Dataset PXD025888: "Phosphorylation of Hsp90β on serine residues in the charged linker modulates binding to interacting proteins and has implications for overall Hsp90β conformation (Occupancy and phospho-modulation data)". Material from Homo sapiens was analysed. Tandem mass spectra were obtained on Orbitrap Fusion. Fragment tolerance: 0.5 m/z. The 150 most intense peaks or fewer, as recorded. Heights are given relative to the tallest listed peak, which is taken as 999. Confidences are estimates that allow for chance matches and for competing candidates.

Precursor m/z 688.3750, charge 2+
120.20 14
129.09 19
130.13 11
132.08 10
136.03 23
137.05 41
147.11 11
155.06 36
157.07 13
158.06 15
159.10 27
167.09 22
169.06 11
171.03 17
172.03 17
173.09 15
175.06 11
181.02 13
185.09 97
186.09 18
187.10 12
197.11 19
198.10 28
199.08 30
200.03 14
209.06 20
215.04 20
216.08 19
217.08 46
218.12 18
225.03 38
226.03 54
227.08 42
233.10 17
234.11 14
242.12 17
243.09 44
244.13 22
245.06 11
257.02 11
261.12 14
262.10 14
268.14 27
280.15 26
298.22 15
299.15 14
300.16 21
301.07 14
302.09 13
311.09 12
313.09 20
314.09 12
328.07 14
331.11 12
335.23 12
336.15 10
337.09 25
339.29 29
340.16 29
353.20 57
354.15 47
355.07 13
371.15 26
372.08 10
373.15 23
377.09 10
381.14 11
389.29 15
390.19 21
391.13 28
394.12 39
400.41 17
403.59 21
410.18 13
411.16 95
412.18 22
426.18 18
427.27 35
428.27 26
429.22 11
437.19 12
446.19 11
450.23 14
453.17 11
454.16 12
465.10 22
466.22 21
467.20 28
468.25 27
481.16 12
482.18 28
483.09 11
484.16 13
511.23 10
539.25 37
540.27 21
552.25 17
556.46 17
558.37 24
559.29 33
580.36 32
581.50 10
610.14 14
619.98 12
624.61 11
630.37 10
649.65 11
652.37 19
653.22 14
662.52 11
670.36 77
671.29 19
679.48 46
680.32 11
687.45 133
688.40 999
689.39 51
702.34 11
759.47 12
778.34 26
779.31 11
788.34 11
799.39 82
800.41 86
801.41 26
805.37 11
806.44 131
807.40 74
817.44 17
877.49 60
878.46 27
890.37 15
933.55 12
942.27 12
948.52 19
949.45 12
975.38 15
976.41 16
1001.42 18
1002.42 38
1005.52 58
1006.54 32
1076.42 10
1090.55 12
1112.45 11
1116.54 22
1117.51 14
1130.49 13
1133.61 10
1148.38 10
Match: QNQGAAPEIQALK(+8.01), confident, 99%
Mods: a heavy SILAC label on K13; Molecular formula: C52[13C]6H98N16[15N]2O20; Calculated mass: 1374.7347 Da; Error: +0.6 ppm; Backbone bonds with an ion: 10 of 12; Organism: Homo sapiens; Observed mass: 1374.735 Da; Order taken from the database: Q1-N2, P7-E8
Peak annotations: 806.44 -> y7, 411.16 -> b4-NH3, 807.40 -> y7 isotope, 877.49 -> y8, 1005.52 -> y10, 353.20 -> b3-H2O, 226.03 -> b2-NH3, 679.48 -> prec-H2O++, 243.09 -> b2, 137.05 -> y1-H2O, 225.03 -> b2-H2O, 155.06 -> y1, 580.36 -> y5, 1006.54 -> y10 isotope, 339.29 -> y3, 467.20 -> y4, 482.18 -> b5-NH3, 878.46 -> y8 isotope, 268.14 -> y2, 371.15 -> b3, 778.34 -> b8-H2O, 412.18 -> b4-NH3 isotope, 215.04 -> a2, 948.52 -> y9, 552.25 -> b6-H2O, 450.23 -> y4-NH3, 410.18 -> b4-H2O, 949.45 -> y9 isotope, 481.16 -> b5-H2O, 483.09 -> b5-NH3 isotope, 1133.61 -> y11, 581.50 -> y5 isotope